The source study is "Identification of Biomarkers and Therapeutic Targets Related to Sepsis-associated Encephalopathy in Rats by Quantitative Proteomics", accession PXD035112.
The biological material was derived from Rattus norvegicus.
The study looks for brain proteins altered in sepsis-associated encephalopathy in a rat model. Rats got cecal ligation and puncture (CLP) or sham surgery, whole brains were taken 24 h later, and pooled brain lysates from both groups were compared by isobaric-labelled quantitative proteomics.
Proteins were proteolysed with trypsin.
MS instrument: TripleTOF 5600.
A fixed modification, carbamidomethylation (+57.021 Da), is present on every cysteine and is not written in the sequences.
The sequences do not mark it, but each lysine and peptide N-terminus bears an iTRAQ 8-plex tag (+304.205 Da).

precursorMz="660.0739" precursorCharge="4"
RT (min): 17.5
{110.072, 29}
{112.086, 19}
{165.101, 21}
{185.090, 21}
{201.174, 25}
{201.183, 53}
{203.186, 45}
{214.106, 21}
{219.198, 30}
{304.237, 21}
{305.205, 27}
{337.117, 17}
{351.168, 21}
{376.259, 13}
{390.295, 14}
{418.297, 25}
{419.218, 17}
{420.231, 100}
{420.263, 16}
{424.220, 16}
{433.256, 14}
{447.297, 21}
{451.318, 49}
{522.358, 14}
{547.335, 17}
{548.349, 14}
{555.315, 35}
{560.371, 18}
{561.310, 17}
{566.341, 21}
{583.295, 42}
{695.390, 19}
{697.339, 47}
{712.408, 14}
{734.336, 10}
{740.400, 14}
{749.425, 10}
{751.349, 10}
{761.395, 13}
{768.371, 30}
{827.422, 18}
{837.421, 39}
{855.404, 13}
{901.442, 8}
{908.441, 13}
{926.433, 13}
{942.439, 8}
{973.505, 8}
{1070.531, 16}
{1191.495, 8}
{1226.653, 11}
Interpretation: DYNASASTISPPSSMEEDK (fairly confident)
Calculated monoisotopic mass: 2636.2737 Da
Error: -2.7 ppm
Explained intensity: 35%
Backbone bonds with an ion: 8 of 18
Source protein: Microtubule-associated protein 1B (Map1b, P15205)
Protein's organism: Rattus norvegicus
Residues the ladder does not order: A6-E16
Fragment ions:
| m/z | ion |
|---|---|
| 420.231 | b1 |
| 451.318 | y1 |
| 555.315 | a2 |
| 566.341 | y2 |
| 583.295 | b2 |
| 695.390 | y3 |
| 697.339 | b3 |
| 751.349 | b4-NH3 |
| 768.371 | b4 |
| 855.404 | b5 |
| 908.441 | b6-H2O |
| 926.433 | y15-H2O^2 |